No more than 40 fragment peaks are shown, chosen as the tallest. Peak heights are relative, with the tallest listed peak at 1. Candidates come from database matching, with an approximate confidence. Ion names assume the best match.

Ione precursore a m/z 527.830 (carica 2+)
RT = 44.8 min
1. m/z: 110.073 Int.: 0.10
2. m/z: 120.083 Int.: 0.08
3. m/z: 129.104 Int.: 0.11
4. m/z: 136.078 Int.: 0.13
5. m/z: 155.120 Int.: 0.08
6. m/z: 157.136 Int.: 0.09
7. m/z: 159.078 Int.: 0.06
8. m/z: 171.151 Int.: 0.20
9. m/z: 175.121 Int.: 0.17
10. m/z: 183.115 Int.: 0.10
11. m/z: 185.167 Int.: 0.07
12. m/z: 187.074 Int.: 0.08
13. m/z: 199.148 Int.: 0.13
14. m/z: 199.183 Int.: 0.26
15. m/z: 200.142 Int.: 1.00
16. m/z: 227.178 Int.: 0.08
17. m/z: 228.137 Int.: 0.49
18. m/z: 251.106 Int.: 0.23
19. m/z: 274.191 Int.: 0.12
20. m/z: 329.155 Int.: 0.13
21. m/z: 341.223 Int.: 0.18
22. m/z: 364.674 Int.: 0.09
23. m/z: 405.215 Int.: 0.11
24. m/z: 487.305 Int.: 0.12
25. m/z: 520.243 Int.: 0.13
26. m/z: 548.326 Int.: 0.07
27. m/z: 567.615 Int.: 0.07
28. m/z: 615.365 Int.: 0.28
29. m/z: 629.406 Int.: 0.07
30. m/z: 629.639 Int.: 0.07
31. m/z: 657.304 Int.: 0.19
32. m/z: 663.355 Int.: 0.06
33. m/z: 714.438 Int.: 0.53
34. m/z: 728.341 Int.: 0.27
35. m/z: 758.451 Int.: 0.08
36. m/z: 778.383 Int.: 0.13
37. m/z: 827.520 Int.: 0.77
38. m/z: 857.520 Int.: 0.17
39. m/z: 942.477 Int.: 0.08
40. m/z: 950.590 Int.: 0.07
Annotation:
m/z 175.121: y1
m/z 199.183: int. II-CO
m/z 200.142: a2
m/z 227.178: int. II
m/z 228.137: b2
m/z 341.223: b3
m/z 487.305: y4
m/z 615.365: y5
m/z 714.438: y6
m/z 827.520: y7
Possible identities:
* NIIVQAIQR - secure, 99%
Mods: none | Molecular formula: C46H83N15O13 | Bonds covered: 5 of 8 | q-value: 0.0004 | Observed mass: 1053.645 Da | Stretches of unproven order: N1-I2, A6-Q8

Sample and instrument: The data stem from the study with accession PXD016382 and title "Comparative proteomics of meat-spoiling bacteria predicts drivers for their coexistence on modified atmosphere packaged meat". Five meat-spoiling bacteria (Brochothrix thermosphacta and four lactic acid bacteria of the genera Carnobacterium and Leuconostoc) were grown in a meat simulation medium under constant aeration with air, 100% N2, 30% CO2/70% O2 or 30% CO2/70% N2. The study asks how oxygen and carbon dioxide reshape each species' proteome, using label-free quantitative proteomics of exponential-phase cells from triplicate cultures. Recorded for this sample: material: bacterial cells; medium: meat simulation medium; time: exponential growth phase. The protein sample was treated with trypsin for digestion. Peptides were fragmented with HCD and the spectra were recorded on Q Exactive HF-X.